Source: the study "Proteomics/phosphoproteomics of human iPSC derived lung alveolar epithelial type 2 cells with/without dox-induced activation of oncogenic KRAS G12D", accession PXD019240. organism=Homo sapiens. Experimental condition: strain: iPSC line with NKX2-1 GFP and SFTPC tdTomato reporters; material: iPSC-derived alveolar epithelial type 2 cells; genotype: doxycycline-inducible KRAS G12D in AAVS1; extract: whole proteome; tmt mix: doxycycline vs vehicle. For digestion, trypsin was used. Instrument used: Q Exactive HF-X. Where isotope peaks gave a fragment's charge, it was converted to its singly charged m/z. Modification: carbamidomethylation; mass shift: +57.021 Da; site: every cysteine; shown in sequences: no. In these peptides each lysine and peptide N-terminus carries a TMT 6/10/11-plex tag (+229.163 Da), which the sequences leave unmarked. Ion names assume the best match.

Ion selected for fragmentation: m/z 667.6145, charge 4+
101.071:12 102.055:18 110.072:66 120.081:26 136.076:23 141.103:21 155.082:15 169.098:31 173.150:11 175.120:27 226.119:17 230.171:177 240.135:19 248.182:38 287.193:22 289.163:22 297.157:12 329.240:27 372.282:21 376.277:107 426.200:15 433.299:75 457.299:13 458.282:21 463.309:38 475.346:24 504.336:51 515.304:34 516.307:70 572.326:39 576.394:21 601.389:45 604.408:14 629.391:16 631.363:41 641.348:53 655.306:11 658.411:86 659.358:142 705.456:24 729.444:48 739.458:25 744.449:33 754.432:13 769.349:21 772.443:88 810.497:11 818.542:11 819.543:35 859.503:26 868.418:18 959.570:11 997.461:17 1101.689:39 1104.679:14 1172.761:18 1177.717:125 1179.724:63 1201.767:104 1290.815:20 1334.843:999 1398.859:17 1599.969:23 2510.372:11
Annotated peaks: 376.277 y1, 433.299 y2, 504.336 y3, 601.389 y4, 658.411 y5, 729.444 y6, 329.240 b1, 458.282 b2, 572.326 b3, 659.358 b4, 772.443 b5, 641.348 b4-H2O, 754.432 b5-H2O, 631.363 a4, 744.449 a5, 226.119 int(AGP), 240.135 int(PAA), 297.157 int(PAAG), 426.200 int(PAAGE), 101.071 immonium Q, 102.055 immonium E, 230.171 whole tag
Possible identities: {"VENSIPAAGETQNVEVAAGPAGK": "firm, 99%"}
Modifications: only the fixed ones
Chemical formula: C109[13C]8H193N29[15N]2O39
Precursor mass error: +0.3 ppm
Cleavages seen: 11 of 22
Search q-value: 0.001
Precursor neutral mass: 2666.429 Da